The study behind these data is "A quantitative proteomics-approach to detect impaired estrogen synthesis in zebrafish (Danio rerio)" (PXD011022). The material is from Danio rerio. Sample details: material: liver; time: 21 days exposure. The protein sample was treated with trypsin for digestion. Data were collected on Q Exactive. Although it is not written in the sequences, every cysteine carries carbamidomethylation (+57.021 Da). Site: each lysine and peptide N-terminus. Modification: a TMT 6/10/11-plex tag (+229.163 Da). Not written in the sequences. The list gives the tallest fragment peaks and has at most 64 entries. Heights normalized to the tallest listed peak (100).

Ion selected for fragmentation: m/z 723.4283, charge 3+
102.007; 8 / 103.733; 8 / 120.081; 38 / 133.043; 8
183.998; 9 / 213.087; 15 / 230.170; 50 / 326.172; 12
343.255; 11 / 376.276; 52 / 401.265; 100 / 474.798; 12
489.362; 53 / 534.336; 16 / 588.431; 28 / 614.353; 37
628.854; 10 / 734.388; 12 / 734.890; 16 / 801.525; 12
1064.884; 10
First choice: KVDFFCPDIVIK - near certain
Modifications: only the fixed ones
Elemental formula: C94[13C]12H169N18[15N]3O24S
Theoretical neutral mass: 2167.2684 Da
Share of listed intensity explained: 79%
From protein: Chromosomal protein D1 (si:ch211-288g17.3, A3KPI6)
Protein positions: 49-60
Taxon: Danio rerio
Order taken from the database: K1-D3, F5-D8
Explained peaks: [(120.081, "imm F"), (133.043, "imm C(cam)"), (213.087, "int. PD"), (230.170, "whole tag"), (326.172, "int. PDI"), (376.276, "y1"), (401.265, "b3(2+)"), (474.798, "b4(2+)"), (489.362, "y2"), (588.431, "y3"), (734.388, "b8(2+)"), (734.890, "b8(2+)+i"), (801.525, "b3")]